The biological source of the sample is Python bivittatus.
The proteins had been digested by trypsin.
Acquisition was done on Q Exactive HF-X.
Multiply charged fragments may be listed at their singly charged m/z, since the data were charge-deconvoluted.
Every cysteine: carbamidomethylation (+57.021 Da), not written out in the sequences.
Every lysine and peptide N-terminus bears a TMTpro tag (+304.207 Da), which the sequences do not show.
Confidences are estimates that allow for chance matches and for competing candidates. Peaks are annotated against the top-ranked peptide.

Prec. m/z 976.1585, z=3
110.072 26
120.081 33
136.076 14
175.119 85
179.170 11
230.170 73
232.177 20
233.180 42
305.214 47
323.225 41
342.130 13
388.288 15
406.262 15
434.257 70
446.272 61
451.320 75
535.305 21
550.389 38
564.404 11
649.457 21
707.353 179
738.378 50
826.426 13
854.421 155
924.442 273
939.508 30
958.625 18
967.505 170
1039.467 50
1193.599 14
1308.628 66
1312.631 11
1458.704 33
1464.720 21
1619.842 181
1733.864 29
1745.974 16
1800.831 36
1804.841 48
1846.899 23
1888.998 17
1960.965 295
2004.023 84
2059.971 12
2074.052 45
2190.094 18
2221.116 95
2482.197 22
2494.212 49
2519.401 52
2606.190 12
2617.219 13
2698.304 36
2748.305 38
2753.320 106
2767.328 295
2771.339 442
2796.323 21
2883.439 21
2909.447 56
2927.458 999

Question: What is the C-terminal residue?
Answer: The residue is arginine (R).

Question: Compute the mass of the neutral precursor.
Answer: Applying (m/z − 1.00728) × 3 yields 2925.454 Da.

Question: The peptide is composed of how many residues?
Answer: 20 amino acid residues.

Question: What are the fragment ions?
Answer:
  175.119 y1 +R
  446.272 y4 +ATV
  738.378 y6 +YE
  924.442 y8 +GE
  1039.467 y9 +D
  1733.864 y12 +DFK
  434.257 b1 +E
  535.305 b2 +T
  707.353 b4 +GD
  854.421 b5 +F
  967.505 b6 +L
  1193.599 b8 +PE
  1308.628 b9 +D
  406.262 a1
  826.426 a5
  939.508 a6
  342.130 int PED
  120.081 F immonium
  136.076 Y immonium
  305.214 tag ion

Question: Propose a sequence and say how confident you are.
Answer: ETGDFLPEDFKDGEYEATVR [confident]

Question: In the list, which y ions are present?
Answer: y1, y4, y6, y8, y9 and y12.

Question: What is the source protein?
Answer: Ankyrin repeat domain-containing protein 1 (ANKRD1, A0A9F2MYA0), residues 19 to 38.

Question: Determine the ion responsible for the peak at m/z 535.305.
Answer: The peak at m/z 535.305 is b2: the first 2 residues (ET), charge 1+.